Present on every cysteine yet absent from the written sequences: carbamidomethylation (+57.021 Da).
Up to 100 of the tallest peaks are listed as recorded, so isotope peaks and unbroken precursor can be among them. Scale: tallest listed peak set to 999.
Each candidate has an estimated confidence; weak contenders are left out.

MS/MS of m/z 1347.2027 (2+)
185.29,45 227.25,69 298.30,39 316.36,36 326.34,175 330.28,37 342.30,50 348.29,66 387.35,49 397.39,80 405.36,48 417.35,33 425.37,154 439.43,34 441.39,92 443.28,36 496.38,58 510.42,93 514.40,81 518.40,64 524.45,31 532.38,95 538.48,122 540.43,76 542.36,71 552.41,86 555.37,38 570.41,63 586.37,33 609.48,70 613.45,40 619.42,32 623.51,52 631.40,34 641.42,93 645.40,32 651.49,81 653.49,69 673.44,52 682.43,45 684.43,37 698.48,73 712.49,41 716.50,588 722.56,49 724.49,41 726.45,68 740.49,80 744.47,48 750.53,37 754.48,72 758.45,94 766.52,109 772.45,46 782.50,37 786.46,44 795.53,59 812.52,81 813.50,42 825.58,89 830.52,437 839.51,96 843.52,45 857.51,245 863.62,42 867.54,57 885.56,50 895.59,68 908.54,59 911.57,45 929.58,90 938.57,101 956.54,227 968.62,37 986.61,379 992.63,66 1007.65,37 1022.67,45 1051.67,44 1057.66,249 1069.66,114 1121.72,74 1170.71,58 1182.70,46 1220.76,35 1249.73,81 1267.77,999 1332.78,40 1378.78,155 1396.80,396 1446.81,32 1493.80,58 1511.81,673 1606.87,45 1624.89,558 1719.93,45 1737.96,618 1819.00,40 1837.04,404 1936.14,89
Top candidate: ALMTDPEVVLLDEPLAGVNPTLEEK (0.99)
Molecular formula: C119H197N27O41S
Theoretical neutral mass: 2692.3881 Da
Precursor error: +1.0 ppm
Matched intensity: 69%
Bond coverage: 20 of 24
Neutral mass: 2692.391 Da
Order not shown by the fragments: A1-L2, P6-E7, E23-K25
Fragment annotation: 185.29: b2, 298.30: b3-H2O, 316.36: b3, 387.35: y3-H2O, 405.36: y3, 417.35: b4, 514.40: b5-H2O, 518.40: y4, 532.38: b5, 619.42: y5, 698.48: y6-H2O, 716.50: y6, 740.49: b7-H2O, 758.45: b7, 812.52: y7-H2O, 830.52: y7, 839.51: b8-H2O, 857.51: b8, 911.57: y8-H2O, 929.58: y8, 938.57: b9-H2O, 956.54: b9, 986.61: y9, 1051.67: b10-H2O, 1057.66: y10, 1069.66: b10, 1170.71: y11, 1182.70: b11, 1249.73: y12-H2O, 1267.77: y12, 1378.78: y13-H2O, 1396.80: y13, 1493.80: y14-H2O, 1511.81: y14, 1606.87: y15-H2O, 1624.89: y15, 1719.93: y16-H2O, 1737.96: y16, 1819.00: y17-H2O, 1837.04: y17, 1936.14: y18

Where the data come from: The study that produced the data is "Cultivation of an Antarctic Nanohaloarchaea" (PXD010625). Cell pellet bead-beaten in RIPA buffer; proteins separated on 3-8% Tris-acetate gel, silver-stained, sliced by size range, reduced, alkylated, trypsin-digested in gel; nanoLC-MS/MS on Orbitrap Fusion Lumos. Experimental condition: run type: fraction series; organism: Candidatus Nanohaloarchaeum antarcticus with Halorubrum lacusprofundi (enrichment co-culture); material: cells (whole cell protein extract); extract: SDS-PAGE gel slice, in-gel trypsin digest; fraction: gel slice below 52 kDa. Enzymatic digestion was performed using trypsin. MS instrument: Orbitrap Fusion Lumos. MS2 resolution: low (0.5 m/z tolerance).